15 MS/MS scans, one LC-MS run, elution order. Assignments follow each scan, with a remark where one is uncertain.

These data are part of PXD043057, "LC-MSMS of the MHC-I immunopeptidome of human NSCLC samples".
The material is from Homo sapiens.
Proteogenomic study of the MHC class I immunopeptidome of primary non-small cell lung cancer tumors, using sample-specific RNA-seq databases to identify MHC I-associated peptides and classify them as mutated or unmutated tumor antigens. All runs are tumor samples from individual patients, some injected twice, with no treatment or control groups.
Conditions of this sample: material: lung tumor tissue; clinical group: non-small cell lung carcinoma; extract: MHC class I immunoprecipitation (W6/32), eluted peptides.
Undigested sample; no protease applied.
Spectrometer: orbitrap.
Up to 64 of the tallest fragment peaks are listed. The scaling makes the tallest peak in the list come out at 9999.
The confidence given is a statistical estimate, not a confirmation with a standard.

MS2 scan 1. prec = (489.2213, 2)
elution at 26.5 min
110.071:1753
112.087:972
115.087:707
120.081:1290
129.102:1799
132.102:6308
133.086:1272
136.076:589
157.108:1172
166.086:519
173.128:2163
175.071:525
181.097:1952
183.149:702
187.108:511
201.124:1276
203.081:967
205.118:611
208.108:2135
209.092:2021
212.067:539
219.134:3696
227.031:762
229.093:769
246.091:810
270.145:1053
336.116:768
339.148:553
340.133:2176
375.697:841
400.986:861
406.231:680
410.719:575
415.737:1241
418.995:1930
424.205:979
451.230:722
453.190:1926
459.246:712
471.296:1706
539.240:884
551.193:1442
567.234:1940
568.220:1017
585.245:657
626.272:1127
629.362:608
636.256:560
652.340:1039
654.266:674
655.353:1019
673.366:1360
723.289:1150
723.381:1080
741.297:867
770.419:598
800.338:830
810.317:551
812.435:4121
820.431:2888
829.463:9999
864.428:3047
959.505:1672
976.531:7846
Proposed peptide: QPMNNSSSL
Confidence in the match: 0.90
Alternative assignments: none found
Identified fragments:
| m/z | ion |
|---|---|
| 132.102 | y1 |
| 219.134 | y2 |
| 585.245 | b5 |
| 201.124 | y2-H2O |
| 208.108 | b2-H2O |
| 209.092 | b2-NH3 |
| 339.148 | b3-H2O |
| 340.133 | b3-NH3 |
| 453.190 | b4-H2O |
| 567.234 | b5-H2O |
| 568.220 | b5-NH3 |
| 654.266 | b6-H2O |
| 741.297 | b7-H2O |

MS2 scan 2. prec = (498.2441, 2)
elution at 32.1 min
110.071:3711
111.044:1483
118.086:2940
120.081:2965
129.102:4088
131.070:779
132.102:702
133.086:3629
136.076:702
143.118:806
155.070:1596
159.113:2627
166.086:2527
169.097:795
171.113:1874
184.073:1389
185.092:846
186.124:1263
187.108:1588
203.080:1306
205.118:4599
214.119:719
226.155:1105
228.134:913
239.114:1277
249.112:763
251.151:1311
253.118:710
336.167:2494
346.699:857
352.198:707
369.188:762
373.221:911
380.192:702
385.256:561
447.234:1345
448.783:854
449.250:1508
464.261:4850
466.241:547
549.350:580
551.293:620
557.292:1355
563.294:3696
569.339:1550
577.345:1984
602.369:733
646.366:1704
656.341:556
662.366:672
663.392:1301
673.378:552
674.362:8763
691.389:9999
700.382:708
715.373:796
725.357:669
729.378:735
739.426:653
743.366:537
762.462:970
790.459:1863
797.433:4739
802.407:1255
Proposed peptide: RPDVTSSSF
Confidence in the match: 0.60
Alternative assignments: none found
Identified fragments:
| m/z | ion |
|---|---|
| 166.086 | y1 |
| 253.118 | y2 |
| 369.188 | b3 |
| 656.341 | b6 |
| 743.366 | b7 |
| 551.293 | b5-H2O |
| 725.357 | b7-H2O |
| 715.373 | a7 |
| 120.081 | F immonium |
Probably mixed in: KPTHINVSV [z=2] - y1 118.086, y2 205.118, b2 226.155, b4 464.261, b5 577.345, b6 691.389, b7 790.459

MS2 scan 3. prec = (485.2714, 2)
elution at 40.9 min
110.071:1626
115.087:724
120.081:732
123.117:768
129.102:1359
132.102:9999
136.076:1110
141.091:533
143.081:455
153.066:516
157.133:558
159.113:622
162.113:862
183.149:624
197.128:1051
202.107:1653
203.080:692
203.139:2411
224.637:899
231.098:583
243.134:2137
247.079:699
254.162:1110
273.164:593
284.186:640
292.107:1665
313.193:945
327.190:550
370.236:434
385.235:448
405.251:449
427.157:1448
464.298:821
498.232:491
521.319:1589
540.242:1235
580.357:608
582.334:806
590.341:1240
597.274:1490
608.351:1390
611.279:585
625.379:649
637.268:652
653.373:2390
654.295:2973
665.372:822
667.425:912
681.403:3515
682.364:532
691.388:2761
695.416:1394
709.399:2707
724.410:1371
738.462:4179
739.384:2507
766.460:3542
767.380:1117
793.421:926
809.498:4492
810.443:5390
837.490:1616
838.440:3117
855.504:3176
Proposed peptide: RPPLGSTEL
Confidence in the match: 0.95
Alternative assignments: none found
Identified fragments:
| m/z | ion |
|---|---|
| 132.102 | y1 |
| 254.162 | b2 |
| 464.298 | b4 |
| 521.319 | b5 |
| 608.351 | b6 |
| 709.399 | b7 |
| 838.440 | b8 |
| 243.134 | y2-H2O |
| 590.341 | b6-H2O |
| 691.388 | b7-H2O |
| 580.357 | a6 |
| 681.403 | a7 |
| 810.443 | a8 |

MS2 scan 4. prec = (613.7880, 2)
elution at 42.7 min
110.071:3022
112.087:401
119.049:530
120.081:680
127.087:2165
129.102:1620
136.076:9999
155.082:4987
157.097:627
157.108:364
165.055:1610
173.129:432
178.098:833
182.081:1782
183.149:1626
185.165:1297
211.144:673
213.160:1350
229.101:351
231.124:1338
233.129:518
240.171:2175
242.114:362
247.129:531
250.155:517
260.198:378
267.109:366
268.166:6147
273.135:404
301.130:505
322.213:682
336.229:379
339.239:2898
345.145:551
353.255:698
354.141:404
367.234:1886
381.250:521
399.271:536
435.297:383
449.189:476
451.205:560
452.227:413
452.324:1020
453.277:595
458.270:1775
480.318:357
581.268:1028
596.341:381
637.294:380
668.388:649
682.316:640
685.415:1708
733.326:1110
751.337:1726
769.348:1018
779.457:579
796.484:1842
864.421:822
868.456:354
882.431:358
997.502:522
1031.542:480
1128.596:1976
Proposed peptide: NISHETSLYY
Confidence in the match: 0.98
Alternative assignments: none found
Identified fragments:
| m/z | ion |
|---|---|
| 182.081 | y1 |
| 345.145 | y2 |
| 452.227 | b4 |
| 581.268 | b5 |
| 682.316 | b6 |
| 769.348 | b7 |
| 882.431 | b8 |
| 751.337 | b7-H2O |
| 864.421 | b8-H2O |
| 354.141 | int SHE |
| 110.071 | H immonium |
| 136.076 | Y immonium |

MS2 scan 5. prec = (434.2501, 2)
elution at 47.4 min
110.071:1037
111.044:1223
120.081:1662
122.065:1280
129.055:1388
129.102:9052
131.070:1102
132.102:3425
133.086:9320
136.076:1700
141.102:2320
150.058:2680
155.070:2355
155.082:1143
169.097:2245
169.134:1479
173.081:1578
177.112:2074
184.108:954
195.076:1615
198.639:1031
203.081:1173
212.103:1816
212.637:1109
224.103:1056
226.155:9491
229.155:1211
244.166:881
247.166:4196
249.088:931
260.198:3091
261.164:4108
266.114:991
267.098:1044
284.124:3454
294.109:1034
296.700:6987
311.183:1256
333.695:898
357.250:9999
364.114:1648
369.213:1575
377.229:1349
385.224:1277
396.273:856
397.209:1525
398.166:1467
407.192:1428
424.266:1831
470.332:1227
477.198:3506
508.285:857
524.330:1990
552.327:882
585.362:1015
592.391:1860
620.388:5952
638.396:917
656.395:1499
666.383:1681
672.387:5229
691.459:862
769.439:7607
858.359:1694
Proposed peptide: NPADLPKL
Confidence in the match: 0.99
Alternative assignments: none found
Identified fragments:
| m/z | ion |
|---|---|
| 132.102 | y1 |
| 260.198 | y2 |
| 357.250 | y3 |
| 470.332 | y4 |
| 585.362 | y5 |
| 656.395 | y6 |
| 377.229 | y7++ |
| 212.103 | b2 |
| 398.166 | b4 |
| 195.076 | b2-NH3 |
| 266.114 | b3-NH3 |
| 184.108 | a2 |

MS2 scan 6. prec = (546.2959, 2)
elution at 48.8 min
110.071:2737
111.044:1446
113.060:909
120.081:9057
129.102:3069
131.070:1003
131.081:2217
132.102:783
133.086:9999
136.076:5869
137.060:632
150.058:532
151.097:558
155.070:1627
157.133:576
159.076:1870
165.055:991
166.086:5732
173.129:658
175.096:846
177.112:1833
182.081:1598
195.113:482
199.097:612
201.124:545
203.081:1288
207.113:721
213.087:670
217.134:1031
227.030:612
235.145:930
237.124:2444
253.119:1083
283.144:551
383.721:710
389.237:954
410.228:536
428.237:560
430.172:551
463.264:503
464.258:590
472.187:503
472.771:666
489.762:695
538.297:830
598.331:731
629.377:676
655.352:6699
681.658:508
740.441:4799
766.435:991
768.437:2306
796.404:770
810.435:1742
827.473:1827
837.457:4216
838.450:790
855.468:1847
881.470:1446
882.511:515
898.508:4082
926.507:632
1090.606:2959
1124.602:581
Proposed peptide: RPLSGSGISAF
Confidence in the match: 0.90
Alternative assignments: none found
Identified fragments:
| m/z | ion |
|---|---|
| 166.086 | y1 |
| 237.124 | y2 |
| 598.331 | b6 |
| 655.352 | b7 |
| 768.437 | b8 |
| 855.468 | b9 |
| 428.237 | b9++ |
| 926.507 | b10 |
| 837.457 | b9-H2O |
| 740.441 | a8 |
| 827.473 | a9 |
| 898.508 | a10 |
| 120.081 | F immonium |

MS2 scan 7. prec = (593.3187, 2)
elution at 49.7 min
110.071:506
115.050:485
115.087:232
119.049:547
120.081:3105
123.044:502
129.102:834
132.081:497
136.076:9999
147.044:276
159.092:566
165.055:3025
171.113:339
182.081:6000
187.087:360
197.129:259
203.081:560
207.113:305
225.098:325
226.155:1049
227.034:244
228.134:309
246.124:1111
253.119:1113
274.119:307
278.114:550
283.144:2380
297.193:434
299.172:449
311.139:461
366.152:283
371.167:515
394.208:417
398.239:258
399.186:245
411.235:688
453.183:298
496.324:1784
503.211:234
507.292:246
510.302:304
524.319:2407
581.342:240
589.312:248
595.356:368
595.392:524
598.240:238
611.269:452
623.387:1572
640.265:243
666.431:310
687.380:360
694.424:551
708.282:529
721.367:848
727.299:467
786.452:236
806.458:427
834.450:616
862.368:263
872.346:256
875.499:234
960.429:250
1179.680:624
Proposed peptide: FYPKANIVAY
Confidence in the match: 0.80
Alternative assignments: none found
Identified fragments:
| m/z | ion |
|---|---|
| 182.081 | y1 |
| 253.119 | y2 |
| 875.499 | y8 |
| 311.139 | b2 |
| 721.367 | b6 |
| 834.450 | b7 |
| 589.312 | b5-H2O |
| 283.144 | a2 |
| 806.458 | a7 |
| 171.113 | int VA |
| 226.155 | int PK |
| 228.134 | int NI |
| 297.193 | int PKA |
| 299.172 | int ANI |
| 398.239 | int ANIV |
| 411.235 | int PKAN |
| 524.319 | int PKANI |
| 623.387 | int PKANIV |
| 120.081 | F immonium |
| 136.076 | Y immonium |

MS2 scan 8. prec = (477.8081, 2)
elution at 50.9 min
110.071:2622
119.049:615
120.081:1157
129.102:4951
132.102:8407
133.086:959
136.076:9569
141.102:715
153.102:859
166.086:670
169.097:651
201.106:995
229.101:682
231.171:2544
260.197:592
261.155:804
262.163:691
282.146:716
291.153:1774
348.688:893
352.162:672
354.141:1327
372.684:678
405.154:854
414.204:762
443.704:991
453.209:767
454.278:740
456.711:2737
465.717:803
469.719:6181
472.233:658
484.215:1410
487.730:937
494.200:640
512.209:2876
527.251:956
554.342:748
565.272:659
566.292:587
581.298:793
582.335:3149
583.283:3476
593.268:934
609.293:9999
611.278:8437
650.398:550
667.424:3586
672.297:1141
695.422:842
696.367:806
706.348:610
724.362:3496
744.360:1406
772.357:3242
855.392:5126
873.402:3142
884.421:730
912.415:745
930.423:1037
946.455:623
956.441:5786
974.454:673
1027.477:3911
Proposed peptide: RPSLQIKL
Confidence in the match: 0.40
Alternative assignments: none found
Identified fragments:
| m/z | ion |
|---|---|
| 132.102 | y1 |
| 260.197 | y2 |
| 454.278 | b4 |
| 582.335 | b5 |
| 695.422 | b6 |
| 554.342 | a5 |
| 667.424 | a6 |
Probably mixed in: RPMSHYTTPMVL [z=3] - y2 231.171, b4 472.233, b5 609.293, b6 772.357, b7 873.402, b8 974.454

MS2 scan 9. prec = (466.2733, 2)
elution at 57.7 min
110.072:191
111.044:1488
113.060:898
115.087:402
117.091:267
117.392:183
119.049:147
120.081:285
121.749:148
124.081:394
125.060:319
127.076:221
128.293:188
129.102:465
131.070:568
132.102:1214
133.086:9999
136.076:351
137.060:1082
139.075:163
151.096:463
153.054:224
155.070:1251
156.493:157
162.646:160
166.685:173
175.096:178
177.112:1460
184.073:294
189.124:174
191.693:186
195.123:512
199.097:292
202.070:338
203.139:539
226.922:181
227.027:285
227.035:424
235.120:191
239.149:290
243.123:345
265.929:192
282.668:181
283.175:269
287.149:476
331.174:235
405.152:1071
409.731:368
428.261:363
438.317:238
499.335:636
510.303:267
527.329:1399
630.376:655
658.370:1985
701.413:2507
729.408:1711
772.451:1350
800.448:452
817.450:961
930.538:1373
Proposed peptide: RTGLVMAAL
Confidence in the match: 0.90
Alternative assignments: none found
Identified fragments:
| m/z | ion |
|---|---|
| 132.102 | y1 |
| 203.139 | y2 |
| 428.261 | b4 |
| 527.329 | b5 |
| 658.370 | b6 |
| 729.408 | b7 |
| 800.448 | b8 |
| 510.303 | b5-NH3 |
| 499.335 | a5 |
| 630.376 | a6 |
| 701.413 | a7 |
| 772.451 | a8 |

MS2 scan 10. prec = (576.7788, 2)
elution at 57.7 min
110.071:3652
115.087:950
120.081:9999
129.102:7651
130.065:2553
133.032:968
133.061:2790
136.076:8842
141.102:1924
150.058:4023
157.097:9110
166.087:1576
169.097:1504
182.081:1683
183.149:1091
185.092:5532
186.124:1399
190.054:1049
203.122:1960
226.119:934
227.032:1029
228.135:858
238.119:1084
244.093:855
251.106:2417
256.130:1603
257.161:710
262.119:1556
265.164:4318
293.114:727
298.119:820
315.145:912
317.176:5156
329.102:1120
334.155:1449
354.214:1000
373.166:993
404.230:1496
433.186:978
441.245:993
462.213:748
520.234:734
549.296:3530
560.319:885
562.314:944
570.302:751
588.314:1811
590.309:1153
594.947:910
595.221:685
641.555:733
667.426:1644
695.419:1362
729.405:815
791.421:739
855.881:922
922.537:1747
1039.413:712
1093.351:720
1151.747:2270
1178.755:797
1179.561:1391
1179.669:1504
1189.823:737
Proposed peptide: SPAGKFWQTM
Confidence in the match: 0.90
Alternative assignments: none found
Identified fragments:
| m/z | ion |
|---|---|
| 150.058 | y1 |
| 251.106 | y2 |
| 185.092 | b2 |
| 256.130 | b3 |
| 441.245 | b5 |
| 588.314 | b6 |
| 238.119 | b3-H2O |
| 570.302 | b6-H2O |
| 157.097 | a2 |
| 228.135 | a3 |
| 560.319 | a6 |
| 226.119 | int PAG |
| 257.161 | int AGK |
| 354.214 | int PAGK |
| 404.230 | int AGKF |
| 462.213 | int FWQ |
| 590.309 | int KFWQ |
| 120.081 | F immonium |

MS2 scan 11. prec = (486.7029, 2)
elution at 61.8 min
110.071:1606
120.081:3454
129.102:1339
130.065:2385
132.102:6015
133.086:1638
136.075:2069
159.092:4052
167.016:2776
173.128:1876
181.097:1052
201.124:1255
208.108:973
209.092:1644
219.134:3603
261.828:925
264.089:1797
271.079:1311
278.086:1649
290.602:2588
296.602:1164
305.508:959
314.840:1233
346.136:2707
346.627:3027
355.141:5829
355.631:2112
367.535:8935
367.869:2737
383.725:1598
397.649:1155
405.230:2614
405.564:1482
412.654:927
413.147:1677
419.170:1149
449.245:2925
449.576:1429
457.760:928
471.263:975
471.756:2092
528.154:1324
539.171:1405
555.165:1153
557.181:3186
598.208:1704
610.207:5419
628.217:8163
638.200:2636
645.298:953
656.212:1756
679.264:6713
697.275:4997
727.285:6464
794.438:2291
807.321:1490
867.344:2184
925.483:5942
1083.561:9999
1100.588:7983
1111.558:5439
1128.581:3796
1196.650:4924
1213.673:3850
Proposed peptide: unknown

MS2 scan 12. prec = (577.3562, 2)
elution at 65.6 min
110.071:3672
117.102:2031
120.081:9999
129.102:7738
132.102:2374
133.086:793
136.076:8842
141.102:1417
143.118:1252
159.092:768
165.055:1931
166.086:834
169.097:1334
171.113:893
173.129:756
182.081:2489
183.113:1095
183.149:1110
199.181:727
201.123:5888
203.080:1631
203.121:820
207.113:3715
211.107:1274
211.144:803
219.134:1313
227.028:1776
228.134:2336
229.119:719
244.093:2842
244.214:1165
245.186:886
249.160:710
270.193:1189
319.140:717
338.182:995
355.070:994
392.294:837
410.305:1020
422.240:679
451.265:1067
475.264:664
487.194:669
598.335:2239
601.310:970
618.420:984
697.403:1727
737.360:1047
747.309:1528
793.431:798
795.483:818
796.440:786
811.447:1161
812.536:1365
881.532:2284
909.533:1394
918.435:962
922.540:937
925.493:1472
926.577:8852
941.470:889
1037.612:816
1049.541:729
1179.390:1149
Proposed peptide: VQNGQRLLLL
Confidence in the match: 0.90
Alternative assignments: none found
Identified fragments:
| m/z | ion |
|---|---|
| 132.102 | y1 |
| 245.186 | y2 |
| 812.536 | y7 |
| 926.577 | y8 |
| 228.134 | b2 |
| 796.440 | b7 |
| 909.533 | b8 |
| 1037.612 | y9-NH3 |
| 211.107 | b2-NH3 |
| 881.532 | a8 |

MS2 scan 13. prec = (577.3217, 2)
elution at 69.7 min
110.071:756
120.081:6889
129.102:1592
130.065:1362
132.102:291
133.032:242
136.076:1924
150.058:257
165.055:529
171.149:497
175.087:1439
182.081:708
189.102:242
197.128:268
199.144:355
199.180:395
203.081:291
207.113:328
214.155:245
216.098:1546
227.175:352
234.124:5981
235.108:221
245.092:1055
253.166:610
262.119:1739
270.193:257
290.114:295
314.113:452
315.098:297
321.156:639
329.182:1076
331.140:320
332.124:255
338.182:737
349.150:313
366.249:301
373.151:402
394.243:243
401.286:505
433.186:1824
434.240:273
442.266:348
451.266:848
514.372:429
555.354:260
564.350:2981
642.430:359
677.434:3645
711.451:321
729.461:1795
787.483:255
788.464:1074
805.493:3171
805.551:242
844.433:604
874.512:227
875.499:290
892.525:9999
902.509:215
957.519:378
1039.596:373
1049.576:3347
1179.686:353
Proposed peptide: NFTLNYLRL
Confidence in the match: 0.65
Alternative assignments: NFQYISLRL [0.15]; NFTNLYLRL [0.10]
Identified fragments (best match):
| m/z | ion |
|---|---|
| 132.102 | y1 |
| 401.286 | y3 |
| 564.350 | y4 |
| 892.525 | y7 |
| 1039.596 | y8 |
| 262.119 | b2 |
| 270.193 | y2-H2O |
| 874.512 | y7-H2O |
| 875.499 | y7-NH3 |
| 245.092 | b2-NH3 |
| 234.124 | a2 |
| 329.182 | int TLN |
| 120.081 | F immonium |
| 136.076 | Y immonium |

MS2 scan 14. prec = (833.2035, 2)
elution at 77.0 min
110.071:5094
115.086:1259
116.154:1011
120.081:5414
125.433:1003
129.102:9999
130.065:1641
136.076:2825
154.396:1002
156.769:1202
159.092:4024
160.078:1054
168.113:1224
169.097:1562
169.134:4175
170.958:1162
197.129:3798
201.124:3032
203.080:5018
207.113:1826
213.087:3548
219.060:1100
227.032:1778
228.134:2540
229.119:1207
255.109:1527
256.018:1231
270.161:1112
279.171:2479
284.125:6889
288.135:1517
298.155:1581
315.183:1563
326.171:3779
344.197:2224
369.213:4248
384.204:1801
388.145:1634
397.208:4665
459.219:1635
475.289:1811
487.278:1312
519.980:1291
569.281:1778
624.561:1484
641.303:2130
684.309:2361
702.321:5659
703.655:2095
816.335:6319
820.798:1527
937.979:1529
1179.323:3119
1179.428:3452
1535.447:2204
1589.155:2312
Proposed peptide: none found

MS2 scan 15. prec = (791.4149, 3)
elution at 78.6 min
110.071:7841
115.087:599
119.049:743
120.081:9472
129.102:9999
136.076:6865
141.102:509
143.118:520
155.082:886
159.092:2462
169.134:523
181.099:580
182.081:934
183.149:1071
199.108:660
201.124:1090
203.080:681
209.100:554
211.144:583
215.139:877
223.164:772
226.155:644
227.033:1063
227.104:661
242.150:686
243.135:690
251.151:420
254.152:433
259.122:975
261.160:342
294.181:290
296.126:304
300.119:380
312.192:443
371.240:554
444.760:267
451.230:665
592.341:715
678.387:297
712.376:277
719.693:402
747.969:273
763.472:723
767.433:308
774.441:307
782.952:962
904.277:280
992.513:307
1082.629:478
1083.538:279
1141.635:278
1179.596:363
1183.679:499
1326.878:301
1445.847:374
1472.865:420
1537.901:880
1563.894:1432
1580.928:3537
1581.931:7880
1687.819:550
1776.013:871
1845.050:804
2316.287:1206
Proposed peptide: no peptide assigned